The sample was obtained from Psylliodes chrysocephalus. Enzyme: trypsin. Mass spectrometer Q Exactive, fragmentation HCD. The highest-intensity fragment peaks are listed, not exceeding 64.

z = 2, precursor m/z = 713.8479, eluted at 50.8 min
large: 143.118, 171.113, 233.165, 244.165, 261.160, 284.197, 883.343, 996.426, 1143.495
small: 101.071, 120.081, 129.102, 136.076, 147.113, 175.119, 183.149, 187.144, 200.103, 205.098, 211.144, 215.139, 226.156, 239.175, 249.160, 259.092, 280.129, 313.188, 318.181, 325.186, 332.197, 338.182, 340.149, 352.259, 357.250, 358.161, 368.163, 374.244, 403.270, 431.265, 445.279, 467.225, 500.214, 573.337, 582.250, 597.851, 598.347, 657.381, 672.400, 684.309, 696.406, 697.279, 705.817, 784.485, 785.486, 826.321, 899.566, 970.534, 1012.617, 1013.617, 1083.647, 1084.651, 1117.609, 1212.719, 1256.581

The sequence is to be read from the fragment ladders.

For precursor m/z 713.8479 and charge 2+: neutral mass 1425.681 Da.

Reading from the C-terminal end, the y series starts at water plus a proton (19.018):
y1 175.119: +156.101 = R
y2 338.182: +163.063 = Y
y3 467.225: +129.043 = E
y4 582.250: +115.025 = D
y5 697.279: +115.029 = D
y6 826.321: +129.042 = E
y7 883.343: +57.022 = G
y8 996.426: +113.083 = L/I
y9 1143.495: +147.069 = F
y10 1256.581: +113.086 = L/I
Intact peptide (MH+) less the final y ion: 170.11 = maybe A + V, or G + L/I; order not shown

b series, reading in from the N-terminus, initial value a proton (1.007):
b2 171.113: +170.106 = maybe A + V, or G + L/I; order not shown
b3 284.197: +113.084 = L/I
b4 431.265: +147.068 = F

From these steps alone: <gap 170.106>LFLGEDDEYR. Each L may be isoleucine.

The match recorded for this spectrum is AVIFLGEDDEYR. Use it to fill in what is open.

170.106 = AV (calculated 170.106)
Total: 1425.678 Da calculated, 1425.681 Da from the precursor.

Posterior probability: 0.99
Annotation:
120.08  imm. F
136.08  imm. Y
143.12  a2
171.11  b2
175.12  y1
233.17  internal IF-CO
261.16  internal IF
284.20  b3
318.18  internal FLG
338.18  y2
374.24  internal IFL
403.27  a4
431.27  b4
467.23  y3
582.25  y4
697.28  y5
826.32  y6
883.34  y7
996.43  y8
1143.50  y9
1256.58  y10